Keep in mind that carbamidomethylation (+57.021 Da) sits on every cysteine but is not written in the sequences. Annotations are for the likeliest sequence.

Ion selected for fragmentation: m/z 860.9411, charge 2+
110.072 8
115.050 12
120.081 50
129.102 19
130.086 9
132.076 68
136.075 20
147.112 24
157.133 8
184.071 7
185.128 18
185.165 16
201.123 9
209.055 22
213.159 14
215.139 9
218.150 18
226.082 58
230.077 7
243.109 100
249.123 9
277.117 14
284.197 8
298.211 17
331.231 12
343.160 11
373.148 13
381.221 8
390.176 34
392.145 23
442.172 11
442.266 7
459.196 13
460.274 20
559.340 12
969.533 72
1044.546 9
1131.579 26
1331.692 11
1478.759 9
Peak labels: 147.112 y1; 218.150 y2; 331.231 y3; 460.274 y4; 559.340 y5; 1044.546 y9; 1131.579 y10; 1331.692 y12; 1478.759 y13; 243.109 b2; 390.176 b3; 129.102 y1-H2O; 130.086 y1-NH3; 201.123 y2-NH3; 442.266 y4-H2O; 226.082 b2-NH3; 373.148 b3-NH3; 459.196 b4-H2O; 157.133 int. LA-CO; 185.128 int. LA; 185.165 int. LV-CO; 213.159 int. LV; 120.081 Imm-F
Peptide call: NQFSLSNEELVELAK
Confidence in the match: 99%
Modified residues: none
Molecular formula: C75H121N19O27
Calculated mass: 1719.8679 Da
Mass error: -0.2 ppm
Explained intensity: 61%
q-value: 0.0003

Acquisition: enzyme=trypsin. Mass spectrometer used: Q Exactive. Multiply charged fragments may be listed at their singly charged m/z, since the data were charge-deconvoluted.